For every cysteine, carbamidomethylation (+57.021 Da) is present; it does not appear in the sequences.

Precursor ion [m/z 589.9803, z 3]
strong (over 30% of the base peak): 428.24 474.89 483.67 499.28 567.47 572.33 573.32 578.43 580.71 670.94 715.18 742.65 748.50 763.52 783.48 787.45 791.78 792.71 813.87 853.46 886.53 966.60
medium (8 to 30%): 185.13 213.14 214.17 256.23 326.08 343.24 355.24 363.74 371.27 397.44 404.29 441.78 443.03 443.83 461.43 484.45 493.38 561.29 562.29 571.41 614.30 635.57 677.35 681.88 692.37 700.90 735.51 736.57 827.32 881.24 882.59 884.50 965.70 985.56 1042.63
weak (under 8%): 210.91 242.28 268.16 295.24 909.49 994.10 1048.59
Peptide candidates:
#1 IEYGPLNVVGLNAGEGR[+10.0083] (0.99)
Mods: a heavy SILAC label on R17 | Formula: C71[13C]6H124N18[15N]4O25 | Calculated monoisotopic mass: 1766.9191 Da | Precursor error: +0.0 ppm | Intensity explained: 32% | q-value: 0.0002 | From protein: Pseudouridine synthase (rluB, A0A0H3K887) | Residues: 211-227 | Species: Staphylococcus aureus | Precursor neutral mass: 1766.919 Da | Order taken from the database: I1-E2, G4-N7
Ion assignments: y1 at 185.13, y2 at 242.28, y3 at 371.27, y4 at 428.24, y5 at 499.28, y7++ at 363.74, y8 at 783.48, y9 at 882.59, y9++ at 441.78, y14++ at 681.88, y15++ at 763.52, b7 at 787.45, b8 at 886.53, b9 at 985.56, b9++ at 493.38, b10 at 1042.63, b11++ at 578.43, b12++ at 635.57, b13++ at 670.94

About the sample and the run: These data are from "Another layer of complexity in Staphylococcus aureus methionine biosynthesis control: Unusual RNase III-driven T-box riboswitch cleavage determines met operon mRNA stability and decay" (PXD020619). This sample is of Staphylococcus aureus subsp. aureus str. Newman origin. Recorded for this sample: strain: Newman; material: cells; medium: chemically defined medium without methionine; treatment: methionine addition after methionine deprivation; dose: 10 mM methionine. Proteins were subjected to digestion with trypsin. MS2 resolution: low (0.5 m/z tolerance).